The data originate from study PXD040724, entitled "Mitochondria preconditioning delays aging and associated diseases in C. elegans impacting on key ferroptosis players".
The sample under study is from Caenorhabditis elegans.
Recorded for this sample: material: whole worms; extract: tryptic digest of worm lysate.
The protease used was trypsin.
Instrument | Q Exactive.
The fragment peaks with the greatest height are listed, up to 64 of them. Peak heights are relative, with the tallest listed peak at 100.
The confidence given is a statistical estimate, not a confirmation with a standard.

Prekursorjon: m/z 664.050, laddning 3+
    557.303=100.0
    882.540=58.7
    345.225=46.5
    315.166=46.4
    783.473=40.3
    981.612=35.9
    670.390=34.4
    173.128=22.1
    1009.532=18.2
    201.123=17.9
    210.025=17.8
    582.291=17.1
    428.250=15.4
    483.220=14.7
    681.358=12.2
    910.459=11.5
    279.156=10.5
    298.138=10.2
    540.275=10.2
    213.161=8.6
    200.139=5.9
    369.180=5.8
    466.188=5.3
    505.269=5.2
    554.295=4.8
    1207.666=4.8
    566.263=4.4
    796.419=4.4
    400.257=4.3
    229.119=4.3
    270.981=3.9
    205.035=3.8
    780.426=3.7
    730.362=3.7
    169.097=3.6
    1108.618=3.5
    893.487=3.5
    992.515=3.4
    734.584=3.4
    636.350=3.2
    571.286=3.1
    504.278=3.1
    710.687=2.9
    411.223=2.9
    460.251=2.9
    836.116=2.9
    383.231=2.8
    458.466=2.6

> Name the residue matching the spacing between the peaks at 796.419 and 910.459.
Subtraction gives 114.040, which matches the residue mass of asparagine (N) (114.043).

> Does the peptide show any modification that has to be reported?
No, nothing to report.

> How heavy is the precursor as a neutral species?
Applying (m/z − 1.00728) × 3 yields 1989.128 Da.

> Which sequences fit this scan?
SLNLPAEANVVVLLPDGIR
Confidence in the match: 99%

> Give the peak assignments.
169.10 internal PA | 173.13 a2 | 201.12 b2 | 213.16 internal VL | 279.16 y5^2+ | 298.14 b3-NH3 | 315.17 b3 | 345.23 y3 | 383.23 y7-H2O^2+ | 400.26 a4 | 411.22 b4-NH3 | 428.25 b4 | 460.25 y4 | 483.22 internal PAEAN | 540.28 y5-NH3 | 557.30 y5 | 582.29 internal PAEANV | 670.39 y6 | 783.47 y7 | 796.42 b8 | 882.54 y8 | 910.46 b9 | 981.61 y9 | 1009.53 b10 | 1207.67 b12

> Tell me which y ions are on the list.
y3, y4, y5, y6, y7, y8 and y9.